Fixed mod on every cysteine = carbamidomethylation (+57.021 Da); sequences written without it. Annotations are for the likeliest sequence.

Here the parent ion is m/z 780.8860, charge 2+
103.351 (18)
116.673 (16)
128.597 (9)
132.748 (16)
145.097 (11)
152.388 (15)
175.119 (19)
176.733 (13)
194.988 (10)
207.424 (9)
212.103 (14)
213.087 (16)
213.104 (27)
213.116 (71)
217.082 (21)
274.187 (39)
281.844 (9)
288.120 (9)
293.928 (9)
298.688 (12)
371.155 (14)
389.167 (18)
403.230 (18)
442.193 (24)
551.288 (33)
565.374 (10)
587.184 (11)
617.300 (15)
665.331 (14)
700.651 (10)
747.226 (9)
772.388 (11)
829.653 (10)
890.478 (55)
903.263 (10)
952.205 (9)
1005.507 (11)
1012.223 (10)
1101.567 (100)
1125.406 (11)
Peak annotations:
mz,ion
175.12,y1+
274.19,y2+
403.23,y3+
665.33,y5+
890.48,y7+
1101.57,y9+
551.29,y9++
288.12,b3+
389.17,b4+
371.16,b4-H2O+
442.19,b5-H2O+
145.10,a2+
212.10,int(PN)
217.08,int(TD)
Hits:
  ATDTAPNPKFDEVR (0.99)
Formula: C67H105N19O24
Monoisotopic mass: 1559.7580 Da
Intensity explained: 51%
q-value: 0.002
Species: Stylophora pistillata
Order taken from the database: A1-D3, P6-N7, P8-K9, F10-D11

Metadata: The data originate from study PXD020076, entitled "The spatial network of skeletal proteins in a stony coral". Sample organism: Stylophora pistillata. Sample conditions: material: skeleton (cleaned skeletal powder); treatment: BS3 cross-linking; extract: EDTA-soluble skeletal organic matrix. The enzyme used for digestion was trypsin. The measurements were made on Q Exactive HF.